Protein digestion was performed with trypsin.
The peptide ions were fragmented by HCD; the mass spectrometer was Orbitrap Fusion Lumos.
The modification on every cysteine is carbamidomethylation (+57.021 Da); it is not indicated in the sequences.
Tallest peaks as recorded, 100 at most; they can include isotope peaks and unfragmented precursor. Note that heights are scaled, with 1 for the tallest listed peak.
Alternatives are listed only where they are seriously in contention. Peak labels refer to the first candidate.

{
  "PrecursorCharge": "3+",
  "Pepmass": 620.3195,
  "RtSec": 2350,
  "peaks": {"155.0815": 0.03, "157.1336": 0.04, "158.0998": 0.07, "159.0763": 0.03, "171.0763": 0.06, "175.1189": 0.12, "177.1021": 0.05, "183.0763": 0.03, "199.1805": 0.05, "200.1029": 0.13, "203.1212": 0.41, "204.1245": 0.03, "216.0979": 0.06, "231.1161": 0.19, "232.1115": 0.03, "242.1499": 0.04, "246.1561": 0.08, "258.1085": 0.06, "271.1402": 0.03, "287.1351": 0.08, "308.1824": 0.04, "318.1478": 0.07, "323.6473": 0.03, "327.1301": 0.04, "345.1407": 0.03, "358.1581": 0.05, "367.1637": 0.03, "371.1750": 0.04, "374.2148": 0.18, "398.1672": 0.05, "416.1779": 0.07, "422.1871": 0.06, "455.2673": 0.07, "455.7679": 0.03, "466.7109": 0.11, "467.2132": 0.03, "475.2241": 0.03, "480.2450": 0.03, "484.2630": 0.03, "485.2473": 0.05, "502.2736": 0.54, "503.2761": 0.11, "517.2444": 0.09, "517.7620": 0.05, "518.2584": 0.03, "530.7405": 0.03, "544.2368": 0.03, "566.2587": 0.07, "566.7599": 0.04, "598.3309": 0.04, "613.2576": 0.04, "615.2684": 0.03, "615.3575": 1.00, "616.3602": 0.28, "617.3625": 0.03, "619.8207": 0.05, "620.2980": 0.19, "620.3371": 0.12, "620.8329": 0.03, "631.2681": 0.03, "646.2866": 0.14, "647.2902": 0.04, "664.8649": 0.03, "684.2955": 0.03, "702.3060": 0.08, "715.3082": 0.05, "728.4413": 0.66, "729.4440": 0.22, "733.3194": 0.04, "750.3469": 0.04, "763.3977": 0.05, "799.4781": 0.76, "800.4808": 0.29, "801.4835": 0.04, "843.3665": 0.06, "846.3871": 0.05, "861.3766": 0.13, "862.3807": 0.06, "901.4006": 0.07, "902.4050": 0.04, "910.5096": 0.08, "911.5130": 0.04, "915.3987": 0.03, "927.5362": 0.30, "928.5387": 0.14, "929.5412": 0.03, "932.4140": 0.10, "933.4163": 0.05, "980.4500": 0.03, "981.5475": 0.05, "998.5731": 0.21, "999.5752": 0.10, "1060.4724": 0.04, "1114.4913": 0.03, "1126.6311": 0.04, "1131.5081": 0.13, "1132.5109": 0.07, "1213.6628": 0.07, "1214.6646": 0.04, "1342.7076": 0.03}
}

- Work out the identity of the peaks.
  159.0763 internal-SA | 175.1189 y1 | 200.1029 internal-AQ | 203.1212 a2 | 204.1245 a2 isotope | 216.0979 internal-SQ | 231.1161 b2 | 242.1499 internal-LQ | 246.1561 y2 | 258.1085 internal-QE | 271.1402 internal-AQA | 287.1351 internal-SAQ | 308.1824 y5(2+) | 318.1478 b3 | 327.1301 internal-QES-H2O | 345.1407 internal-QES | 371.1750 b4-H2O | 374.2148 y3 | 416.1779 internal-SAQE | 484.2630 y4-H2O | 485.2473 y4-NH3 | 502.2736 y4 | 503.2761 y4 isotope | 517.2444 b5 | 598.3309 y5-NH3 | 615.3575 y5 | 616.3602 y5 isotope | 617.3625 y5 2nd isotope | 646.2866 b6 | 647.2902 b6 isotope | 715.3082 b7-H2O | 728.4413 y6 | 729.4440 y6 isotope | 733.3194 b7 | 799.4781 y7 | 800.4808 y7 isotope | 801.4835 y7 2nd isotope | 843.3665 b8-H2O | 861.3766 b8 | 862.3807 b8 isotope | 910.5096 y8-NH3 | 911.5130 y8-NH3 isotope | 927.5362 y8 | 928.5387 y8 isotope | 929.5412 y8 2nd isotope | 932.4140 b9 | 933.4163 b9 isotope | 981.5475 y9-NH3 | 998.5731 y9 | 999.5752 y9 isotope | 1060.4724 b10 | 1114.4913 b11-NH3 | 1126.6311 y10 | 1131.5081 b11 | 1132.5109 b11 isotope | 1213.6628 y11 | 1214.6646 y11 isotope | 1342.7076 y12

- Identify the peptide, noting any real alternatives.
  MVSAQESQAQAILQQAR 99%

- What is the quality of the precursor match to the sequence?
  The theoretical m/z is 620.3195, which gives an error of 0.0 ppm.

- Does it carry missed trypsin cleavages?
  None were missed.

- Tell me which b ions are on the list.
  b2, b3, b5, b6, b7, b8, b9, b10 and b11.